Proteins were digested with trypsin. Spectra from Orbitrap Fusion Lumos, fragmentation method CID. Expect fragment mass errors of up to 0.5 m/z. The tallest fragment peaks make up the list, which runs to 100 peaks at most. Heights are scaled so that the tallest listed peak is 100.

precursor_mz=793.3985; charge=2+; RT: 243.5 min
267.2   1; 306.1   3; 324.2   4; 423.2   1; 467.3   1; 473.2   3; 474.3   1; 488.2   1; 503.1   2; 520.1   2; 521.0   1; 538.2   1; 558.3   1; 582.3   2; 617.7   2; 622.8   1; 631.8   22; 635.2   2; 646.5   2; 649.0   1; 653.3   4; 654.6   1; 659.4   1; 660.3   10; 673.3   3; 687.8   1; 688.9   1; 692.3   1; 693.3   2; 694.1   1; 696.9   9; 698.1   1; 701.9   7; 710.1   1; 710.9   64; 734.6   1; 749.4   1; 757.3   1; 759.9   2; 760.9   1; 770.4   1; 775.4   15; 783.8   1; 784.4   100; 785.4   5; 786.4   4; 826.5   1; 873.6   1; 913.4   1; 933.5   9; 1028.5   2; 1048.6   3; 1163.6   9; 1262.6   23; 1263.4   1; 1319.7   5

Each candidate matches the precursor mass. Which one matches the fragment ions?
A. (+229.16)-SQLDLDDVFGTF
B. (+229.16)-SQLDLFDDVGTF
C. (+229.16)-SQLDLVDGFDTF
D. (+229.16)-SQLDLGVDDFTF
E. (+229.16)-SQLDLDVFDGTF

B, i.e. (+229.16)-SQLDLFDDVGTF. Matched b and y ions stand at 9 for A, 15 for B, 7 for C, 7 for D and 9 for E.

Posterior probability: 99%
Ions assigned: 267.2 [y2] | 306.1 [y3-H2O] | 324.2 [y3] | 520.1 [y5-H2O] | 653.3 [y6] | 673.3 [b4] | 784.4 [precursor-H2O^2] | 786.4 [b5] | 933.5 [b6] | 1048.6 [b7] | 1163.6 [b8] | 1262.6 [b9] | 1319.7 [b10]